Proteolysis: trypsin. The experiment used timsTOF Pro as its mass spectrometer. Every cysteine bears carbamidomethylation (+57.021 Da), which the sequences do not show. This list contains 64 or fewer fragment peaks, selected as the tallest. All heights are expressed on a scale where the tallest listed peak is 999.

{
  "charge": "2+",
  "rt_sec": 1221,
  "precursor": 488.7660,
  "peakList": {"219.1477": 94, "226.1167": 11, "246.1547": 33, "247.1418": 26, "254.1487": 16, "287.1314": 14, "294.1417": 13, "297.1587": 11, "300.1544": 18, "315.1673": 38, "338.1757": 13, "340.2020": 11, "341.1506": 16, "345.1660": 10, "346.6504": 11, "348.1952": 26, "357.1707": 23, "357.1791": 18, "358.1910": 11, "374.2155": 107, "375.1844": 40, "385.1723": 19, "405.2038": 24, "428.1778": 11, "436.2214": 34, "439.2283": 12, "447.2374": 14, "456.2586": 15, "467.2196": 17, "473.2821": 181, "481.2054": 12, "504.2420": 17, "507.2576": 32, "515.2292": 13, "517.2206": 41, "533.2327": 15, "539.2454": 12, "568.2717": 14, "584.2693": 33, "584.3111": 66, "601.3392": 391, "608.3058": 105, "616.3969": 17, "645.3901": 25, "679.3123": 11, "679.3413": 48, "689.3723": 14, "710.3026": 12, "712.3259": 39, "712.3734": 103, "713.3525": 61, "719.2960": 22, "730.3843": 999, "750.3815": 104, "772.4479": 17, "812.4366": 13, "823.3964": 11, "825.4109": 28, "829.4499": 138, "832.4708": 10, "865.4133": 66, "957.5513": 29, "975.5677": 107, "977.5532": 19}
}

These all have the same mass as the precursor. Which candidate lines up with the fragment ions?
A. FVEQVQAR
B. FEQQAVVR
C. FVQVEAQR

Answer: A (FVEQVQAR).

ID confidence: confident, 99%
Peaks accounted for: 730.38 = y6, 601.34 = y5, 473.28 = y4, 829.45 = y7, 374.22 = y3, 712.37 = y6-H2O, 219.15 = a2, 584.31 = y5-NH3, 713.35 = b6-H2O, 246.15 = y2, 348.20 = a3, 247.14 = b2, 357.18 = y6-NH3++, 504.24 = b4, 456.26 = y4-NH3
Further peaks fit a co-eluting peptide: LDAATASMAK/2 at m/z 489.75, with 300.15 = b3, 436.22 = y4, 507.26 = y5, 608.31 = y6, 679.34 = y7, 750.38 = y8